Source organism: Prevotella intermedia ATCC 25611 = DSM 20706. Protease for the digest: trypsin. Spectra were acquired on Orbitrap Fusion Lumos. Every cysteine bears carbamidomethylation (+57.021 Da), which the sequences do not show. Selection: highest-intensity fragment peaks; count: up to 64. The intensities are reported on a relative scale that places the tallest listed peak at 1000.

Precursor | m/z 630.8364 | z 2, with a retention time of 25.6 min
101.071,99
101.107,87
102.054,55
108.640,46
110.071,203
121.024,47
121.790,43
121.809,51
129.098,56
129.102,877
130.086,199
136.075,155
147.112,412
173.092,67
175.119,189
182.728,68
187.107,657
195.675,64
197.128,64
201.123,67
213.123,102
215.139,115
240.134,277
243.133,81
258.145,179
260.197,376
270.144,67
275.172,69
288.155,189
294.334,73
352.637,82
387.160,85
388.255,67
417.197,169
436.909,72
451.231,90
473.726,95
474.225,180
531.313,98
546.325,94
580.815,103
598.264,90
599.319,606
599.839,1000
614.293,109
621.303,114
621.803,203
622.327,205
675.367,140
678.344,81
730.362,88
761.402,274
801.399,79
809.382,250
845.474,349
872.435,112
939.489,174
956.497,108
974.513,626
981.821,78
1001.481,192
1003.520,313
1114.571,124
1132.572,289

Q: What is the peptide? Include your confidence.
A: KEEITEAAEIK, 99%

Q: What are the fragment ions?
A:
* 101.107 = a1
* 102.054 = immonium E
* 129.102 = y1-H2O
* 130.086 = y1-NH3
* 147.112 = y1
* 240.134 = b2-H2O
* 258.145 = b2
* 260.197 = y2
* 531.313 = y5
* 622.327 = p-NH3++
* 730.362 = b6
* 761.402 = y7
* 801.399 = b7
* 872.435 = b8
* 1001.481 = b9
* 1114.571 = b10
* 1132.572 = y10

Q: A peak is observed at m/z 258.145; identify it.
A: The ion b2 gives the peak at m/z 258.145; it corresponds to the first 2 residues (KE), charge 1+.

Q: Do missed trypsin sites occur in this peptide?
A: 1; cleavage was missed after K1.

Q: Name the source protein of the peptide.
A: tRNA uridine 5-carboxymethylaminomethyl modification enzyme MnmG (mnmG, A0AAD1BII5), residues 539 to 549.